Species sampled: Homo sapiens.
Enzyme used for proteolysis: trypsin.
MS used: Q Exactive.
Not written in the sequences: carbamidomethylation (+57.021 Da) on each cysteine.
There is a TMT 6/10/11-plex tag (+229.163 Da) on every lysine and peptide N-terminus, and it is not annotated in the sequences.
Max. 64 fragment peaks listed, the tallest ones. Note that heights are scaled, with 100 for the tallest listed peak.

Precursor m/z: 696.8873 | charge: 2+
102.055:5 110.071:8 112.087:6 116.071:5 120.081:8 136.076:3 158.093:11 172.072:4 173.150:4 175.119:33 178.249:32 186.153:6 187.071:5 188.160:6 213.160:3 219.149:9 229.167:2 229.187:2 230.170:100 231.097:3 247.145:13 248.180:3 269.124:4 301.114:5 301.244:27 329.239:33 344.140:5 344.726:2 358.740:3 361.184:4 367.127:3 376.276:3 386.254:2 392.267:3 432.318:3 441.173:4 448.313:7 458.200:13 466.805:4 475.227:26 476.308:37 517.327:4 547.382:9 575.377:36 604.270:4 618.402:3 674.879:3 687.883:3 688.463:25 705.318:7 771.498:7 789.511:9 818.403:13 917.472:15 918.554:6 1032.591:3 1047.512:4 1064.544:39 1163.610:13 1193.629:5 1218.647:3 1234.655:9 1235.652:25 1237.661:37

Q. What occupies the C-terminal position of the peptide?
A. Arginine [R].

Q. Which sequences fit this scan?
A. VFVLTENGER
Match probability: 0.99
Competing matches: none close

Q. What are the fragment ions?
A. y1+ +R at 175.119, y3+ +GE at 361.184, y4+ +N at 475.227, y5+ +E at 604.270, y6+ +T at 705.318, y7+ +L at 818.403, y8+ +V at 917.472, y9+ +F at 1064.544, b1+ +V at 329.239, b2+ +F at 476.308, b3+ +V at 575.377, b4+ +L at 688.463, b5+ +T at 789.511, b6+ +E at 918.554, b7+ +N at 1032.591, y1-NH3+ at 158.093, y4-NH3+ at 458.200, y9-NH3+ at 1047.512, b5-H2O+ at 771.498, a1+ at 301.244, a2+ at 448.313, a3+ at 547.382, precursor-H2O++ at 687.883, internal-NG at 172.072, internal-GE at 187.071, internal-VL at 213.160, internal-FV-CO at 219.149, internal-TE at 231.097, internal-FV at 247.145, internal-ENG at 301.114, imm E at 102.055, imm R-NH3 at 112.087, imm F at 120.081, intact tag at 230.170